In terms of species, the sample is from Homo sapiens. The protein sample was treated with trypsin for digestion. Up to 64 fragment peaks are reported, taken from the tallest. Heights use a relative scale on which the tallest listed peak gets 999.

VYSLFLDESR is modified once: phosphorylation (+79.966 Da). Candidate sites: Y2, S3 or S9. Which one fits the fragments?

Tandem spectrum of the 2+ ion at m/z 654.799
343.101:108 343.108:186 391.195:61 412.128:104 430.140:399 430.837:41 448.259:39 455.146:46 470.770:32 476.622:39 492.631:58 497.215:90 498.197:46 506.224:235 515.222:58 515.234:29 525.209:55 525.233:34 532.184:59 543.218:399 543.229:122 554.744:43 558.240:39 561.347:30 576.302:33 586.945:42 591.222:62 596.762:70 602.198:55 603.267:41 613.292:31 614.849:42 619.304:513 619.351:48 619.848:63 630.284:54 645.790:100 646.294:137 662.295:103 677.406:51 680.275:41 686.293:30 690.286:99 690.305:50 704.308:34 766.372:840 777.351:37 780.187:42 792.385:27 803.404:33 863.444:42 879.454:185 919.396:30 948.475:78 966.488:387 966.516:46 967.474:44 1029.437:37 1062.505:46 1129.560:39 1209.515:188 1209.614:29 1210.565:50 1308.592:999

Take b2 at 343.108 and y8 at 966.488: this evidence fits Y2 and not S3. b3 at 430.140, y5 at 619.304 and y6 at 766.372: consistent with Y2, not with S9. It sits on Y2: VY[Phospho]SLFLDESR.

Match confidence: high, 99%
Peak assignments: precursor (1308.59); y6 (766.37); y5 (619.30); b3 (430.14); b4 (543.22); y8 (966.49); y4 (506.22); y9 (1209.52); b2 (343.11); y7 (879.45); precursor-NH3++ (646.29); b3-H2O (412.13); a5 (662.30); precursor-H2O++ (645.79); b5 (690.29); y8-H2O (948.48); int Y[Phospho]SLF (591.22); y3 (391.20); b4-H2O (525.21); b8-H2O (1029.44)